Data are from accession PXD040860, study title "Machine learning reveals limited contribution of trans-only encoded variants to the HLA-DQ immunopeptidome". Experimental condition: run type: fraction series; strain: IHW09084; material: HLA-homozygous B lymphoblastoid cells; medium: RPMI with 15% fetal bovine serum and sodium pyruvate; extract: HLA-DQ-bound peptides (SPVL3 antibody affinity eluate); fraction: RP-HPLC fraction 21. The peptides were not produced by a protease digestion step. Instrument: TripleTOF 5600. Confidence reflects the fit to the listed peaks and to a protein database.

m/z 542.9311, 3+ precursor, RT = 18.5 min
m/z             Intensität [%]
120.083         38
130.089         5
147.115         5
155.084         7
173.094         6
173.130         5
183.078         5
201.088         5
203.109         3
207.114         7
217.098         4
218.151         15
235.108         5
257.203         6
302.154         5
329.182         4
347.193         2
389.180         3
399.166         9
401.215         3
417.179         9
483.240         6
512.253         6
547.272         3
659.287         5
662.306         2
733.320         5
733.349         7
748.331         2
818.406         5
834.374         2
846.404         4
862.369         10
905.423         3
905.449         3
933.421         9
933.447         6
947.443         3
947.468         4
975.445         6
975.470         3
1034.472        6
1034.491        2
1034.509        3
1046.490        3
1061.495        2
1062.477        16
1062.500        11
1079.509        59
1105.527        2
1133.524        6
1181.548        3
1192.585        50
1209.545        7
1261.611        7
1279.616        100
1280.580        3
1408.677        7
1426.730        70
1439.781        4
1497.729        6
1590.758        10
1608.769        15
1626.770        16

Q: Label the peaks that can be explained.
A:
y1 147.115
y2 218.151
y3 347.193
y5 547.272
y7 818.406
y9 1079.509
y10 1192.585
y11 1279.616
y13 1497.729
b2 201.088
b6 662.306
b8^2+ 483.240
b11 1280.580
y3-H2O 329.182
y9-H2O 1061.495
y9-NH3 1062.477
y11-H2O 1261.611
y12-H2O 1408.677
b2-H2O 183.078
b4-H2O 417.179
b8-H2O 947.468
b9-H2O 1062.500
b10-H2O 1133.524
a2 173.094
precursor 1626.770
internal FS-CO 207.114
internal FS-H2O 217.098
internal FS 235.108
immonium F 120.083

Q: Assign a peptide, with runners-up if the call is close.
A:
* EAFSINFRDAEEAK | near certain